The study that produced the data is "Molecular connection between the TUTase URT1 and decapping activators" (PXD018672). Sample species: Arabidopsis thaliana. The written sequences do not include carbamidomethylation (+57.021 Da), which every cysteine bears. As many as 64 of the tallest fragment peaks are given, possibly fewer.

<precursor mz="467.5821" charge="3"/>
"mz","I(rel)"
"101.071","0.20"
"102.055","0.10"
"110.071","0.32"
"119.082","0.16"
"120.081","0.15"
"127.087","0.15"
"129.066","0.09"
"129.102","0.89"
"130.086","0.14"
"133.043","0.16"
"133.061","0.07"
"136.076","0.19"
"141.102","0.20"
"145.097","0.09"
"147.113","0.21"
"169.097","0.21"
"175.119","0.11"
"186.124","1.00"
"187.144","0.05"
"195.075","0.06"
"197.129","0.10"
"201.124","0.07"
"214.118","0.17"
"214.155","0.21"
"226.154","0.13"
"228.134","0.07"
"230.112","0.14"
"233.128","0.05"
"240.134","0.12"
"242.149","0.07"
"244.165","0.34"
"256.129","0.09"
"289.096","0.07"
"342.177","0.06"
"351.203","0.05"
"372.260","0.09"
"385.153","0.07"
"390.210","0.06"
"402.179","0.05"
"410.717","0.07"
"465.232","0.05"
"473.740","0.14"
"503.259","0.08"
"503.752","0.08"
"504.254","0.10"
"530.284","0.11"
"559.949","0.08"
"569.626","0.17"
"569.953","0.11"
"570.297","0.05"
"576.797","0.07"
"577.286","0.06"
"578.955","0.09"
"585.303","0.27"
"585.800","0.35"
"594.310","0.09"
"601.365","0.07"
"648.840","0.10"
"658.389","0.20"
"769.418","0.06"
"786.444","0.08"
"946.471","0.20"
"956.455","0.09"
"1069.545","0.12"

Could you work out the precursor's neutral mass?
With 1.00728 as the proton mass, (m/z − 1.00728) × 3 = 1399.724 Da.

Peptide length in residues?
The peptide has 12 residues.

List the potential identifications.
NVQICQGTQKPK (almost certain, 99%)

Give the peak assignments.
101.071 → imm. Q
129.102 → y1-H2O
130.086 → y1-NH3
133.043 → imm. C(cam)
147.113 → y1
186.124 → a2
214.118 → b2
226.154 → y2-H2O
242.149 → y4-NH3 2+
244.165 → y2
342.177 → b3
372.260 → y3
402.179 → int(QIC)
465.232 → y8-NH3 2+
473.740 → y8 2+
530.284 → y9 2+
585.303 → y10-H2O 2+
585.800 → y10-NH3 2+
594.310 → y10 2+
601.365 → y5
658.389 → y6
769.418 → y7-NH3
786.444 → y7
946.471 → y8

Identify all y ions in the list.
y1, y2, y3, y5, y6, y7, y8, y9 and y10.

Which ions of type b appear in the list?
b2 and b3.